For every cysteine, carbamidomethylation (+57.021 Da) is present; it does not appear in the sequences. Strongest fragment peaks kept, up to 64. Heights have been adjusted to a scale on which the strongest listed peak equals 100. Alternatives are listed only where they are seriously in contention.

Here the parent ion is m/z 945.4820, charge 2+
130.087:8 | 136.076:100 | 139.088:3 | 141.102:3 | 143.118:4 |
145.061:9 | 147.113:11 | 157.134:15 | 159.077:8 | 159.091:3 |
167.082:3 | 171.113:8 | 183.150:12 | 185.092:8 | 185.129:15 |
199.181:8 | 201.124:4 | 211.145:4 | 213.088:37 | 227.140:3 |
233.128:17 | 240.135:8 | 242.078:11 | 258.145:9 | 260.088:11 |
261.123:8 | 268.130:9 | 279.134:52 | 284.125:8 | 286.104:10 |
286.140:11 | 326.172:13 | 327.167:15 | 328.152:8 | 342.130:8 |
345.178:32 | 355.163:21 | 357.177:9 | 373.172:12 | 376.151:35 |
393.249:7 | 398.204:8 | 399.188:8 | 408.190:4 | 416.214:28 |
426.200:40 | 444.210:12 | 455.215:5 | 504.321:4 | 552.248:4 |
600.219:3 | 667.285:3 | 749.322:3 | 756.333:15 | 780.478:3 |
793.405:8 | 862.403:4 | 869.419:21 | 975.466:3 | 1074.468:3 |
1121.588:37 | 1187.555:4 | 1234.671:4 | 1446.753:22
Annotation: 147.113 is y1 +K, 504.321 is y4 +MLI, 780.478 is y6 +LY, 1121.588 is y9 +PED, 1234.671 is y10 +L, 1446.753 is y12 +PD, 260.088 is b3 +SN(deam)G, 373.172 is b4 +L, 444.210 is b5 +A, 130.087 is y1-NH3, 242.078 is b3-H2O, 355.163 is b4-H2O, 426.200 is b5-H2O, 345.178 is a4, 416.214 is a5, 284.125 is internal-APD, 286.140 is internal-N(deam)GL, 326.172 is internal-PDL, 342.130 is internal-PED, 357.177 is internal-N(deam)GLA, 455.215 is internal-DLPE, 749.322 is internal-PEDLYM, 136.076 is imm Y
Hits:
1. SN(deam)GLAPDLPEDLYMLIK | secure
Chemical formula: C85H136N18O28S
Theoretical neutral mass: 1888.9492 Da
Bonds covered: 8 of 16
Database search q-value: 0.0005
Precursor neutral mass: 1888.949 Da
Residues the ladder does not order: S1-G3, P6-D7, P9-D11, L12-Y13, M14-I16

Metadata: Derived from Sordaria macrospora. The sample: material: mycelium, biotin affinity-enriched proteins; medium: Biomalt maize medium. The proteins were cleaved with trypsin. The data come from Q Exactive HF. The software merged each recognised isotope cluster into one peak at charge 1.